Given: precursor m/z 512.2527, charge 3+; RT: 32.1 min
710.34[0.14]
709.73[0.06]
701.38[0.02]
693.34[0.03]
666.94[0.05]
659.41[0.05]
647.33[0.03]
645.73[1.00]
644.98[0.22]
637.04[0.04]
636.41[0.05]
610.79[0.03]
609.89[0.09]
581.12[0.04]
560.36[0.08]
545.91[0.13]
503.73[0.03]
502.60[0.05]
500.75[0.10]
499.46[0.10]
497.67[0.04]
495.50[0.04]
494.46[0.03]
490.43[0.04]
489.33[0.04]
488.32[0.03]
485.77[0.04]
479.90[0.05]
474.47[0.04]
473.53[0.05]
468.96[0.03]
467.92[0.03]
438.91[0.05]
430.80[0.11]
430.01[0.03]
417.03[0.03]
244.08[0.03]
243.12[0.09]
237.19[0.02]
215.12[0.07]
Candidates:
* AMSK(cam)ANSEVAQWR 20%
* (cam)-AMSKANSEVAQWR 10%
* AMSKANSE(cam)VAQWR 5%
The fragments leave the site open.
Precursor neutral mass: 1533.736 Da
Peak assignments (top candidate): 489.33 = y3 | 560.36 = y4 | 659.41 = y5 | 495.50 = y8²⁺ | 666.94 = y11²⁺ | 488.32 = b9²⁺

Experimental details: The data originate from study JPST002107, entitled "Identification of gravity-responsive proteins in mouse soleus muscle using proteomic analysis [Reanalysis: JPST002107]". The sample was obtained from Mus musculus. Proteomic study of mouse soleus muscle under altered gravity (spaceflight, hypergravity and hindlimb unloading) to find gravity-responsive proteins linked to muscle and bone loss. Muscles from male C57BL/6J mice were analysed against matched controls, and soluble and insoluble protein fractions appear to have been measured separately. The digesting enzyme was trypsin. MS instrument: LTQ Orbitrap Elite. The fragment scans are low resolution (about ±0.5 m/z).